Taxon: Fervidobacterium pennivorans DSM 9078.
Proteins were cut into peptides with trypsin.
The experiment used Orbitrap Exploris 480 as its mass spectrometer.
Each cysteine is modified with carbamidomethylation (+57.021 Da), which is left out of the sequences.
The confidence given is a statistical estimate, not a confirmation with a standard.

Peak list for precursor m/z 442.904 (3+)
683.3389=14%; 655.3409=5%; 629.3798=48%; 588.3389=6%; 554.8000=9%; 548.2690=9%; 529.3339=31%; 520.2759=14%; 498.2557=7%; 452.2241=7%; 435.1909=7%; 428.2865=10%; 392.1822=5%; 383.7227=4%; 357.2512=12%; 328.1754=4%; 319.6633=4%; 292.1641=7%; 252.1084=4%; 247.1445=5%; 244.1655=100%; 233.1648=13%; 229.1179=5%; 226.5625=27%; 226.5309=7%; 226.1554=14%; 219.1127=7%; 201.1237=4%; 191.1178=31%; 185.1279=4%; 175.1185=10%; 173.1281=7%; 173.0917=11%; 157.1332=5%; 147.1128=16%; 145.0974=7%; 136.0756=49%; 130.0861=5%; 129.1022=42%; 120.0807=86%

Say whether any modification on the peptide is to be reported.
None.

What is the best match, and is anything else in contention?
AFLDNHPIMLR (99%)

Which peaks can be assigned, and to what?
120.08 imm(F), 175.12 y(1), 191.12 a(2), 219.11 b(2), 383.72 y(6)++, 498.26 y(8)++, 554.80 y(9)++, 629.38 y(5)

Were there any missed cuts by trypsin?
No.

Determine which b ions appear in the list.
b2.

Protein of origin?
Pyridoxal 5'-phosphate synthase subunit PdxT (pdxT, H9UEX7), residues 149 to 159.

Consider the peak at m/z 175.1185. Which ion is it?
Ion y(1) is the peak at m/z 175.1185: the last residue (R), charge 1+.